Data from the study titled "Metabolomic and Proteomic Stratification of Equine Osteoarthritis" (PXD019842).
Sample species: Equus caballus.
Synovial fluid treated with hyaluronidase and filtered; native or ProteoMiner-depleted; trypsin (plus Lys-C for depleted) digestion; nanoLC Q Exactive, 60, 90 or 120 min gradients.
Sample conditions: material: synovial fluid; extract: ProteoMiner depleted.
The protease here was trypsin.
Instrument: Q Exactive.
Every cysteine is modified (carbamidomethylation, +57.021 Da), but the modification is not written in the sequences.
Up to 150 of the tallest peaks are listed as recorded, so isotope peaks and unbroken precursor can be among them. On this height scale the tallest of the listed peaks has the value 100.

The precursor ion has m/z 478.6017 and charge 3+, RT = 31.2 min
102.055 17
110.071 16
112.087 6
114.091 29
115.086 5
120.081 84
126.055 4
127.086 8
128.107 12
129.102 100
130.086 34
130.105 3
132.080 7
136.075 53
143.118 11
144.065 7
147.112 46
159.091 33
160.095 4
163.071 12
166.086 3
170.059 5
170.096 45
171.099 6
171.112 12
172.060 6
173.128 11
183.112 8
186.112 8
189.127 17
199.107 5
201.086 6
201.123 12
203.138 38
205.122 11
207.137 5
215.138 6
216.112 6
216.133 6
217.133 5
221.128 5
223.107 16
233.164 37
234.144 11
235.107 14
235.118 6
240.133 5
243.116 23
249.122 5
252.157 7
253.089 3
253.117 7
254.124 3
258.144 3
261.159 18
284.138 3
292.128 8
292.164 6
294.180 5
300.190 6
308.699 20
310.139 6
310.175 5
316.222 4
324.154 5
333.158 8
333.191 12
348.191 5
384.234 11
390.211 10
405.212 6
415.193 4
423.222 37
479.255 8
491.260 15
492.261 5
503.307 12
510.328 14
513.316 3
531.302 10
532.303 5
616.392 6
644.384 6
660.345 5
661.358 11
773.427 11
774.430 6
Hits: {"INRFIEAVTGWK": "99%"}
Chemical formula: C67H104N18O17 | Precursor mass error: +0.4 ppm | Backbone bonds with an ion: 8 of 11 | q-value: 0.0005 | Species: Equus caballus | Neutral mass: 1432.783 Da
Annotation:
y1 147.112
y2 333.191
y3 390.211
y4 491.260
y6 661.358
b3 384.234
b4 531.302
b5 644.384
b6 773.427
y1-H2O 129.102
y1-NH3 130.086
a4 503.307
a5 616.392
internal-VTG-H2O 240.133
internal-VTG 258.144
imm. E 102.055
imm. R-NH3 112.087
imm. F 120.081
imm. W 159.091
y1-H2O M+1 130.105
imm. W M+1 160.095
y4 M+1 492.261
b4 M+1 532.303
b6 M+1 774.430